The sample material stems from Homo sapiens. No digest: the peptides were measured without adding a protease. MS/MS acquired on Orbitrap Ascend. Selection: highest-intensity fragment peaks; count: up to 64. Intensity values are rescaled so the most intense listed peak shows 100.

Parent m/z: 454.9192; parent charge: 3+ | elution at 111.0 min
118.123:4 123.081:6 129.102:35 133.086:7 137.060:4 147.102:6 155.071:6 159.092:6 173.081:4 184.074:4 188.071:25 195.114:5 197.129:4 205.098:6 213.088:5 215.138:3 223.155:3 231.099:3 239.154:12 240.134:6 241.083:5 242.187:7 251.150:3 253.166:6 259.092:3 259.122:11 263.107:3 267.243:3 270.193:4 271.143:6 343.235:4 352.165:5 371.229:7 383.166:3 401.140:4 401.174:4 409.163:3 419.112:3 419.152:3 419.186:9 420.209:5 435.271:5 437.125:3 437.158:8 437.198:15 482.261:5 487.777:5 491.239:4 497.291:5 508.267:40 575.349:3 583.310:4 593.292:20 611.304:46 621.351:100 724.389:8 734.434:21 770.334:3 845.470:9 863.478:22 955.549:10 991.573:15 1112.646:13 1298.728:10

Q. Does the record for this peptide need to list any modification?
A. No modifications to list.

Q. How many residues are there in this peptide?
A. Residues: 10.

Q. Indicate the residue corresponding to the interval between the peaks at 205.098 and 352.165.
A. Measured gap 147.067 versus residue mass 147.068: a match to phenylalanine (F).

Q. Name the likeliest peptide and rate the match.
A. EEIKEILRFW
Confidence: 99%
Lower-ranked matches: -

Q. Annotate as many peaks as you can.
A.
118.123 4 ?
123.081 6 ?
129.102 35 ?
133.086 7 ?
137.060 4 ?
147.102 6 ?
155.071 6 ?
159.092 6 imm(W)
173.081 4 ?
184.074 4 ?
188.071 25 ?
195.114 5 ?
197.129 4 ?
205.098 6 y1
213.088 5 ?
215.138 3 ?
223.155 3 ?
231.099 3 a2
239.154 12 ?
240.134 6 ?
241.083 5 b2-H2O
242.187 7 internal IK
251.150 3 ?
253.166 6 ?
259.092 3 b2
259.122 11 ?
263.107 3 ?
267.243 3 ?
270.193 4 internal LR
271.143 6 ?
343.235 4 ?
352.165 5 y2
371.229 7 internal EIK
383.166 3 ?
401.140 4 ?
401.174 4 ?
409.163 3 ?
419.112 3 ?
419.152 3 ?
419.186 9 ?
420.209 5 ?
435.271 5 ?
437.125 3 ?
437.158 8 ?
437.198 15 ?
482.261 5 b4-H2O
487.777 5 y7-NH3^2
491.239 4 y3-NH3
497.291 5 b8-H2O^2
508.267 40 y3
575.349 3 ?
583.310 4 ?
593.292 20 ?
611.304 46 b5-H2O
621.351 100 y4
724.389 8 b6-H2O
734.434 21 y5
770.334 3 ?
845.470 9 y6-H2O
863.478 22 y6
955.549 10 ?
991.573 15 y7
1112.646 13 ?
1298.728 10 ?

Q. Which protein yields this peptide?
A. Amino acid transporter heavy chain SLC3A1 (SLC3A1, Q07837), residues 294 to 303.